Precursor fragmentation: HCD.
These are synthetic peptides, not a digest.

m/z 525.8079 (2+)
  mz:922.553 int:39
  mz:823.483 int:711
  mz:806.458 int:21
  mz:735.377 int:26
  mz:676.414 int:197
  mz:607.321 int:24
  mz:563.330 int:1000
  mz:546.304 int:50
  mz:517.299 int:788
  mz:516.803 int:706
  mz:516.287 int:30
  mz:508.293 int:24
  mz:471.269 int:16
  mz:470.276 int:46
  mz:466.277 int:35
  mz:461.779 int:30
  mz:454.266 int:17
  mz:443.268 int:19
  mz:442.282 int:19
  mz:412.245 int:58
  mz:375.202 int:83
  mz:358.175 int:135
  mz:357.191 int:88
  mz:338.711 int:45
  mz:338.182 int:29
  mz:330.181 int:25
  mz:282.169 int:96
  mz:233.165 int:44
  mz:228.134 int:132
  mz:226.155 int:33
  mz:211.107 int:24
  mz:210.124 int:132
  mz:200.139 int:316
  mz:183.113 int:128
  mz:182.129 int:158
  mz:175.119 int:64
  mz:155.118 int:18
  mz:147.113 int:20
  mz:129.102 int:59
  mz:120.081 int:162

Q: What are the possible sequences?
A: QVFLPKYR (99%)

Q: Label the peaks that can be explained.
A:
120.08  immonium F
175.12  y1
200.14  a2
210.12  b2-H2O
211.11  b2-NH3
226.16  internal-PK
228.13  b2
282.17  y4++
338.18  y2
338.71  y5++
357.19  b3-H2O
358.18  b3-NH3
375.20  b3
412.25  y6++
461.78  y7++
466.28  y3
470.28  b4-H2O
516.80  precursor-H2O++
517.30  precursor-NH3++
546.30  y4-NH3
563.33  y4
676.41  y5
806.46  y6-NH3
823.48  y6
922.55  y7

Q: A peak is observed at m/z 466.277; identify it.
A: The annotation at m/z 466.277 is y3, which stands for the last 3 residues (KYR), charge 1+.

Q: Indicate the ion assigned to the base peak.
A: The ion y4 gives the peak at m/z 563.330; it corresponds to the last 4 residues (PKYR), charge 1+.

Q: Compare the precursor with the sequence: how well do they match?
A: The calculated m/z is 525.8084, so the error is -0.9 ppm.

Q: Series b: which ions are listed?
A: b2 and b3.